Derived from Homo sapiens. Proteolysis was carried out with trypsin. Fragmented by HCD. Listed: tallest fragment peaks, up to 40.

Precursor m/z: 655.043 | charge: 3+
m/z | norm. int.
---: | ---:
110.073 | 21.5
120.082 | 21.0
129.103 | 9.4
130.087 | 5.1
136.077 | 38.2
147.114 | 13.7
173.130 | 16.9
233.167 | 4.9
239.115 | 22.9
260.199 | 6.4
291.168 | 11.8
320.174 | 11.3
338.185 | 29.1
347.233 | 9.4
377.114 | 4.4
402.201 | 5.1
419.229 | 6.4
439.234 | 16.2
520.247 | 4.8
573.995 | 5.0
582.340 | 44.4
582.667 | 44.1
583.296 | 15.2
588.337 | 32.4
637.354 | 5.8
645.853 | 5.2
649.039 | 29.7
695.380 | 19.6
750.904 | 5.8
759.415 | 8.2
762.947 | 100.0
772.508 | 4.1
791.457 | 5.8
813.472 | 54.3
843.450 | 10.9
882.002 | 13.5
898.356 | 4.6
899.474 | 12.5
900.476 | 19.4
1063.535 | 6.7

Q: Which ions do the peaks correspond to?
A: 110.07 [imm(H)] | 129.10 [y1-H2O] | 130.09 [y1-NH3] | 147.11 [y1] | 173.13 [a2] | 239.12 [internal HT] | 260.20 [y2] | 320.17 [b3-H2O] | 338.19 [b3] | 347.23 [y3] | 439.23 [b4] | 588.34 [y16^3] | 645.85 [b12^2] | 649.04 [p-H2O^3] | 695.38 [b13^2] | 750.90 [b14-NH3^2] | 759.42 [b14^2] | 762.95 [y14^2] | 813.47 [y15^2] | 882.00 [y16^2]

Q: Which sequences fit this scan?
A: SLHTPSLRPSDVVQVSLK [almost certain, 99%]